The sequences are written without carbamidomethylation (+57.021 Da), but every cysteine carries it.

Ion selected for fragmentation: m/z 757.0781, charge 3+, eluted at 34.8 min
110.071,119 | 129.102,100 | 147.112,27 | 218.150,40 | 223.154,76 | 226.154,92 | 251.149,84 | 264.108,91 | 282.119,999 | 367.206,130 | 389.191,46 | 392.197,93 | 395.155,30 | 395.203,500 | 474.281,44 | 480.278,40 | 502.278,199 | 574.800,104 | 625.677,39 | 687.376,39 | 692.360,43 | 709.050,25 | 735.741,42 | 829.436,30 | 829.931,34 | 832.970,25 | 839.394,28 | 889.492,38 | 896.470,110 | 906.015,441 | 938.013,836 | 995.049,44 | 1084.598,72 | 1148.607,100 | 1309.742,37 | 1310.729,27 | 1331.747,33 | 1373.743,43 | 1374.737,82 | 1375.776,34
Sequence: SGHIPPGHIPKPIVM[+15.9949]PDYVAK
ID confidence: confident, 99%
Alternative assignments: none close
Modified residues: oxidation on M15
Mass error: +1.6 ppm
Explained intensity: 92%
From protein: MARVEL domain-containing protein 2 (MARVELD2, Q8N4S9)
Position in protein: 425-445
Organism: Homo sapiens
Measured neutral mass: 2268.212 Da
Residues the ladder does not order: S1-H3, P6-H8, P10-K11, P12-I13, P16-D17, Y18-V19
Matched peaks:
  282.119 b3
  938.013 y17^2+
  395.203 b4
  906.015 y17-CH4SO^2+
  502.278 int PPGHI
  367.206 a4
  110.071 H immonium
  896.470 b9
  574.800 y10^2+
  129.102 y1-H2O
  1148.607 y10
  392.197 b8^2+
  226.154 int PK
  264.108 b3-H2O
  251.149 int HI
  223.154 int HI-CO
  1084.598 y10-CH4SO
  389.191 int PPGH
  1373.743 y12
  692.360 y6
  735.741 p-CH4SO^3+
  480.278 y4
  218.150 y2
  687.376 y12^2+
  889.492 y16^2+
  1309.742 y12-CH4SO
  1331.747 b13
  839.394 y7
  147.112 y1

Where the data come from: Taxon: Homo sapiens. For these spectra the fragmentation method was HCD.